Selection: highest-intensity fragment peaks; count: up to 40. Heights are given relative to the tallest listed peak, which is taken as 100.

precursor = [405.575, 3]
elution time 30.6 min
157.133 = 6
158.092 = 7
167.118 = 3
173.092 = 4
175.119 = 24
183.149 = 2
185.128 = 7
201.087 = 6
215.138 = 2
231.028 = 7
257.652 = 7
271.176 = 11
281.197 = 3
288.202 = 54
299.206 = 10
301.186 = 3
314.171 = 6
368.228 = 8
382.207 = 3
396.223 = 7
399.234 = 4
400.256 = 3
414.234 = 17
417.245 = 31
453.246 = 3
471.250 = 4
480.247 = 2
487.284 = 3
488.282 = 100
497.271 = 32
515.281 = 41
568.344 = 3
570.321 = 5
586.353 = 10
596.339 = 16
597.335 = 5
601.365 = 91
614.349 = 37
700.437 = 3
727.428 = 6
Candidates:
1. KEVSAVLAEIR (prob. 40%)
2. KEVSAVLEAIR (prob. 30%)
Two adjacent residues could be the other way round.
Precursor neutral mass: 1213.703 Da
Marked peaks under the best match:
mz,ion
157.133,int LA-CO
158.092,y1-NH3
173.092,int AE-CO
175.119,y1
185.128,int LA
201.087,int AE
271.176,y2-NH3
288.202,y2
301.186,y5 2+
314.171,int LAE
399.234,y3-H2O
417.245,y3
471.250,y4-NH3
487.284,a5
488.282,y4
497.271,b5-H2O
515.281,b5
586.353,a6
596.339,b6-H2O
601.365,y5
614.349,b6
700.437,y6
727.428,b7

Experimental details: Sample source (organism): Nicotiana benthamiana. Recorded for this sample: material: leaf; treatment: vehicle (DMSO). The digest was prepared with trypsin. Mass spectrometer Q Exactive, fragmentation HCD.